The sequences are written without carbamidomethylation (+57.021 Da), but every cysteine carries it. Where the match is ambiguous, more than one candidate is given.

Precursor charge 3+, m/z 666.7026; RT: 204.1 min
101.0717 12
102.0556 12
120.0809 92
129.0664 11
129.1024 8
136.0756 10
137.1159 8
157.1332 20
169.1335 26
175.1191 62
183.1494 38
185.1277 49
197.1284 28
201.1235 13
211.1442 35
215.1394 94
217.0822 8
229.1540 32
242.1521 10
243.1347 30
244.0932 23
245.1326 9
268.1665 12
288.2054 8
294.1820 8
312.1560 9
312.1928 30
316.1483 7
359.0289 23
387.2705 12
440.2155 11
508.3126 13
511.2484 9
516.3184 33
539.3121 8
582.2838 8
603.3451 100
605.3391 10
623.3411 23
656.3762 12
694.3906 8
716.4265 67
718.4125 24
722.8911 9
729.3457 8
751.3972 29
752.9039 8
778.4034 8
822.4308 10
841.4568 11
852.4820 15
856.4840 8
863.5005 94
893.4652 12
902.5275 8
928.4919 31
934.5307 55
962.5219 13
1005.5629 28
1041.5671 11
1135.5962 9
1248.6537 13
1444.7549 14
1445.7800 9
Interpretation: EIPLTPVDQAAFLSEVLR - 0.99
Modifications: none; Chemical formula: C91H148N22O28; Calculated monoisotopic mass: 1997.0833 Da; Error: +1.3 ppm; Order taken from the database: E1-I2, P3-T5, P6-V7, D8-Q9
Annotated peaks:
ion	m/z
Imm-Q	101.0717
a1	102.0556
Imm-F	120.0809
internal PV-CO	169.1335
y1	175.1191
internal IP-CO	183.1494
internal PV	197.1284
internal LS	201.1235
internal IP	211.1442
a2	215.1394
internal SE	217.0822
b2	243.1347
internal DQ	244.0932
y2	288.2054
internal PVD	312.1560
a3	312.1928
internal SEV	316.1483
y3	387.2705
internal PVDQ	440.2155
internal PLTPV	508.3126
internal PVDQA	511.2484
y4	516.3184
internal PVDQAA	582.2838
y5	603.3451
internal PLTPVD	623.3411
y6	716.4265
y13++	722.8911
y7	863.5005
y8	934.5307
y9	1005.5629
b11	1135.5962
y11	1248.6537
y13	1444.7549

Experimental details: Biological source: Homo sapiens. Sample details: material: prostate tissue, FFPE radical prostatectomy; extract: whole cell protein extract, FASP digest; method: super-SILAC spike-in, SAX fractionation, Q Exactive. Proteolytic enzyme: trypsin. The fragmentation method was HCD.